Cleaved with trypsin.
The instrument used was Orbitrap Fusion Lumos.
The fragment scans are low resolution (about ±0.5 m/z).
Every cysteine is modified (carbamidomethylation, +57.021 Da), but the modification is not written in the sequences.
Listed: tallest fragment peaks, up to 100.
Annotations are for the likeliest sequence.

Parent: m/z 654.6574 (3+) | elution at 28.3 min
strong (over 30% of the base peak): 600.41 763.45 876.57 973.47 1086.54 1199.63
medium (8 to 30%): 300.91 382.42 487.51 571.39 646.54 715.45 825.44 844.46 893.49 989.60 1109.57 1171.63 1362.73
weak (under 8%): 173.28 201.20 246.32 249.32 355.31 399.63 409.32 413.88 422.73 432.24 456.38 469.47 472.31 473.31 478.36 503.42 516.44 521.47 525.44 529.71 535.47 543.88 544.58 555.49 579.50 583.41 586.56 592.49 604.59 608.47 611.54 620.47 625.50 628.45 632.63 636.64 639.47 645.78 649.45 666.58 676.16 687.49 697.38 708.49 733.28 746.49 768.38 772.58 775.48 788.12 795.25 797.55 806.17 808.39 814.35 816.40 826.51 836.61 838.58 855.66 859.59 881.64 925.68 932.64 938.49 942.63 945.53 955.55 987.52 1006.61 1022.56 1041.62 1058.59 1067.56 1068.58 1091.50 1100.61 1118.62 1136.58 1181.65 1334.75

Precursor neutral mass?
It comes to 1960.950 Da, via (m/z − 1.00728) × 3.

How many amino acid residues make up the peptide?
17 residues.

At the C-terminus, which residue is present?
R = arginine.

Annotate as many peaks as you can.
246.32 (y2) | 300.91 (y5(2+)) | 382.42 (y6(2+)) | 422.73 (b8(2+)) | 456.38 (b4) | 487.51 (b9(2+)) | 503.42 (y4) | 543.88 (b10(2+)) | 571.39 (b5) | 600.41 (y5) | 628.45 (b6) | 697.38 (b7-H2O) | 715.45 (b7) | 763.45 (y6) | 844.46 (b8) | 876.57 (y7) | 973.47 (b9) | 989.60 (y8) | 1086.54 (b10) | 1118.62 (y9) | 1171.63 (a11) | 1181.65 (b11-H2O) | 1199.63 (b11) | 1334.75 (y11) | 1362.73 (b12)

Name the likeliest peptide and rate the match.
VREADGSEELLYPQEAR, 0.99

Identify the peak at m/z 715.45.
The ion observed at m/z 715.45 is b7. It represents the first 7 residues (VREADGS), charge 1+.

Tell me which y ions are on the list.
y2, y4, y5, y6, y7, y8, y9 and y11.

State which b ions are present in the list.
b4, b5, b6, b7, b8, b9, b10, b11 and b12.